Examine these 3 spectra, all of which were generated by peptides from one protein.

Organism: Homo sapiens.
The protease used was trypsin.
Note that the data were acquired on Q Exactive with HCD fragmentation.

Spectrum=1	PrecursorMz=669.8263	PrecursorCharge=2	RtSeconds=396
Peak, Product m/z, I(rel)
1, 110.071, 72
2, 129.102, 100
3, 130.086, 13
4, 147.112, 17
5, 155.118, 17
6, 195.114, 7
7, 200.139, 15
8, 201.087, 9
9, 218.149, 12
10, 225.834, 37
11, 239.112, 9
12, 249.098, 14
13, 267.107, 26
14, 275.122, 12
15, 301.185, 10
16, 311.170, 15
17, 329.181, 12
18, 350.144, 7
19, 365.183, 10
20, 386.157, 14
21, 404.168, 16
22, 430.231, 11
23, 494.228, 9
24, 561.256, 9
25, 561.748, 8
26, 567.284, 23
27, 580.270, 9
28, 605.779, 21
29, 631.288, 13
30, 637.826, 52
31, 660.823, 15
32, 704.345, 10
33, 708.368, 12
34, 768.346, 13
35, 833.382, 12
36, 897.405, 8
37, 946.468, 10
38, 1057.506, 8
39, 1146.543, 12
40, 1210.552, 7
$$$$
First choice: KAEIEHHEM[Oxidation]AK
Assignment confidence: confident
Peak annotations: 110.071 -> imm(H), 129.102 -> y1-H2O, 130.086 -> y1-NH3, 147.112 -> y1, 200.139 -> b2, 201.087 -> int. AE, 218.149 -> y2, 239.112 -> int. EH-CO, 249.098 -> int. EH-H2O, 267.107 -> int. EH, 275.122 -> int. HH, 301.185 -> a3, 311.170 -> b3-H2O, 329.181 -> b3, 365.183 -> y3, 386.157 -> int. EHH-H2O, 404.168 -> int. EHH, 430.231 -> y4-CH4SO, 494.228 -> y4, 561.256 -> b9++, 561.748 -> y9-NH3++, 567.284 -> y5-CH4SO, 605.779 -> y10++, 631.288 -> y5, 637.826 -> precursor-CH4SO++, 660.823 -> precursor-H2O++, 704.345 -> y6-CH4SO, 708.368 -> b6, 768.346 -> y6, 946.468 -> y8-CH4SO, 1057.506 -> b9-CH4SO, 1210.552 -> y10

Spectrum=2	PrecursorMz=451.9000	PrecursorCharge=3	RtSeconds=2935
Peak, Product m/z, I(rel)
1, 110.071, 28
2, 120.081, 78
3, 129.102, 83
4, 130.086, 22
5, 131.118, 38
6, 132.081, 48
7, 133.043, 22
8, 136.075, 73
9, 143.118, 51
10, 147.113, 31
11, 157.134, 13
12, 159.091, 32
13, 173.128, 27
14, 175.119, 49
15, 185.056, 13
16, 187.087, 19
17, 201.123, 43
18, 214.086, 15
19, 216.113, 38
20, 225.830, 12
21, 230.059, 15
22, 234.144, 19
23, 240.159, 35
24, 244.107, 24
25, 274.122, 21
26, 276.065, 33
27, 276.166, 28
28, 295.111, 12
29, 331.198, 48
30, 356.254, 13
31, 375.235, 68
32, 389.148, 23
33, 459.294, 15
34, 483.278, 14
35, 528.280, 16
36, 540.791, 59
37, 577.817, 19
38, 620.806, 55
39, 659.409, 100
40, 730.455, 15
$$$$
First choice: LC[Carbamidomethyl]DLFM[Oxidation]VKPSK
Assignment confidence: confident
Peak annotations: 120.081 -> imm(F), 129.102 -> y1-H2O, 130.086 -> y1-NH3, 133.043 -> imm(C(cam)), 147.113 -> y1, 234.144 -> y2, 274.122 -> b2, 331.198 -> y3, 389.148 -> b3, 459.294 -> y4, 483.278 -> y8++, 540.791 -> y9++, 620.806 -> y10++

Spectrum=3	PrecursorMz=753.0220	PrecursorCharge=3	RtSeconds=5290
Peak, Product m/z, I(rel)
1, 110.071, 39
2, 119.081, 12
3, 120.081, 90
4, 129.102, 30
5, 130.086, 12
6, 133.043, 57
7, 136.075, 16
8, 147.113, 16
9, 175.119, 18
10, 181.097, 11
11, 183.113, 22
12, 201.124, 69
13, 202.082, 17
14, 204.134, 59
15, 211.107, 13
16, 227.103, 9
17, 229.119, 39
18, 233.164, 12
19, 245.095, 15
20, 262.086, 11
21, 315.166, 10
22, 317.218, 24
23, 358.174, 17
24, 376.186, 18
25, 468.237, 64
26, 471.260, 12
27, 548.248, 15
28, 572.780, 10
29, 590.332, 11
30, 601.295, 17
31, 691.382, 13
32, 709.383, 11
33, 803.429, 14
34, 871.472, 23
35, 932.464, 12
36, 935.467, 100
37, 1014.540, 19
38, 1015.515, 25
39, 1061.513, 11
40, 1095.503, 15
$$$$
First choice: EVFLSNLEETC[Carbamidomethyl]PM[Oxidation]TC[Carbamidomethyl]ILGK
Assignment confidence: confident
Peak annotations: 120.081 -> imm(F), 129.102 -> y1-H2O, 130.086 -> y1-NH3, 133.043 -> imm(C(cam)), 147.113 -> y1, 201.124 -> a2, 202.082 -> int. SN, 204.134 -> y2, 211.107 -> b2-H2O, 229.119 -> b2, 245.095 -> int. PM[Oxidation], 262.086 -> int. TC[Carbamidomethyl], 315.166 -> int. LSN, 317.218 -> y3, 358.174 -> b3-H2O, 376.186 -> b3, 468.237 -> y8++, 471.260 -> b4-H2O, 548.248 -> y9++, 590.332 -> y5, 691.382 -> y6, 803.429 -> b7, 871.472 -> y8-CH4SO, 932.464 -> b8, 935.467 -> y8, 1061.513 -> b9, 1095.503 -> y9

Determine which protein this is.
Protein polybromo-1 (PBRM1, Q86U86).